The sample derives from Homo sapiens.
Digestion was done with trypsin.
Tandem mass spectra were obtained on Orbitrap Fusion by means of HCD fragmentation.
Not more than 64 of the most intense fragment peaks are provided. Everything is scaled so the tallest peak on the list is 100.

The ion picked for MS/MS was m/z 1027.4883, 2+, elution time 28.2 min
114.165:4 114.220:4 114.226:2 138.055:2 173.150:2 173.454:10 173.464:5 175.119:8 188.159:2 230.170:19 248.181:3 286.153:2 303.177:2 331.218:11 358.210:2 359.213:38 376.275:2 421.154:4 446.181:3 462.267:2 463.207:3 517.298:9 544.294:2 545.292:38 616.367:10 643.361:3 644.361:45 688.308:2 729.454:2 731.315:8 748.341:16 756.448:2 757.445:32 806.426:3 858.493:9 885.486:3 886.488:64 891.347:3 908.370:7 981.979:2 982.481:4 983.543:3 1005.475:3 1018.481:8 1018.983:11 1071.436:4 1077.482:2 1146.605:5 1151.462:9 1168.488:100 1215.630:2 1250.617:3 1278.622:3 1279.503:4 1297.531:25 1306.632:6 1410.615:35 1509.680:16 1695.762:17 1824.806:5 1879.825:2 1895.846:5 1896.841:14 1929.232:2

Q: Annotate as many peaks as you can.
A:
175.119: y1
303.177: y2
463.207: y3
748.341: y6
908.370: y7
1071.436: y8
1168.488: y9
1297.531: y10
1410.615: y11
1509.680: y12
1695.762: y13
359.213: b1
545.292: b2
644.361: b3
757.445: b4
886.488: b5
983.543: b6
1146.605: b7
1306.632: b8
286.153: y2-NH3
446.181: y3-NH3
731.315: y6-NH3
891.347: y7-NH3
1151.462: y9-NH3
331.218: a1
517.298: a2
616.367: a3
729.454: a4
858.493: a5
1018.481: parent-H2O++
1018.983: parent-NH3++
421.154: internal PYC[Carbamidomethyl]
230.170: tag ion

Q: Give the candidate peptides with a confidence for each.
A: [TMT6plex]-EWVLEPYC[Carbamidomethyl]PSTC[Carbamidomethyl]QR (0.99)

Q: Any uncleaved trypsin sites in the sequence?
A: Missed cleavages: none.